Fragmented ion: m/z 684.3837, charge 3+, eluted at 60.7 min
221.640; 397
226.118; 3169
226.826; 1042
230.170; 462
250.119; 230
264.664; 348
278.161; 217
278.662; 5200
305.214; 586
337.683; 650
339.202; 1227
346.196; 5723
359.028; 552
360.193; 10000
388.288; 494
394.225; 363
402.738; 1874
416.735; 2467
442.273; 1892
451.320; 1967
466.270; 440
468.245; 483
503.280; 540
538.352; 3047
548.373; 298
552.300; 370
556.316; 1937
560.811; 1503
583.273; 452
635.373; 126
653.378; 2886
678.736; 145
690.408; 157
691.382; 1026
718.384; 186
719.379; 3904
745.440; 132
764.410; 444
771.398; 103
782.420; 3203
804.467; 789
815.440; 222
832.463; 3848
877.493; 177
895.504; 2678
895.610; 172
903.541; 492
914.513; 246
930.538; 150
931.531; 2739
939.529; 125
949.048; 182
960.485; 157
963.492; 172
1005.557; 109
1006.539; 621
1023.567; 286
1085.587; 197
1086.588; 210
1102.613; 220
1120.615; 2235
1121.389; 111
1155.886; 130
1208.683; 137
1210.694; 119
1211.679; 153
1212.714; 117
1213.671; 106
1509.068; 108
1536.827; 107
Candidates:
#1 [TMTpro]-HNYIVPQLEDSK[TMTpro] | firm
Modified residues: a TMTpro tag on the N-terminus and a TMTpro tag on K12; Precursor error: -2.5 ppm; Matched intensity: 80%; Backbone bonds with an ion: 11 of 11; From protein: Alginate o-acetyltransferase AlgI (algI, Q6MMG4); Species: Bdellovibrio bacteriovorus; Precursor neutral mass: 2050.129 Da
What each peak is:
- 221.640: b1 2+
- 226.118: int. PQ
- 278.662: b2 2+
- 305.214: intact tag
- 339.202: int. PQL
- 360.193: b3 2+
- 416.735: b4 2+
- 442.273: b1
- 451.320: y1
- 466.270: b5 2+
- 468.245: int. PQLE
- 503.280: y6-H2O 2+
- 538.352: y2
- 552.300: y7-NH3 2+
- 556.316: b2
- 560.811: y7 2+
- 583.273: int. PQLED
- 635.373: b8 2+
- 653.378: y3
- 691.382: a3
- 719.379: b3
- 764.410: y4-H2O
- 782.420: y4
- 804.467: a4
- 815.440: b4-NH3
- 832.463: b4
- 877.493: y5-H2O
- 895.504: y5
- 903.541: a5
- 914.513: b5-NH3
- 931.531: b5
- 1005.557: y6-H2O
- 1006.539: y6-NH3
- 1023.567: y6
- 1102.613: y7-H2O
- 1120.615: y7

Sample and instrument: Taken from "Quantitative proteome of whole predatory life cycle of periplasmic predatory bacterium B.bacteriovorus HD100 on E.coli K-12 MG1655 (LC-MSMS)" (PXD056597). The sample was sourced from Bdellovibrio bacteriovorus HD100. Sample details: strain: HD100 and K-12 MG1655; material: cell pellet; genotype: wild type; medium: Ca/HEPES buffer. The digestion used trypsin. Which instrument? Orbitrap Fusion Lumos.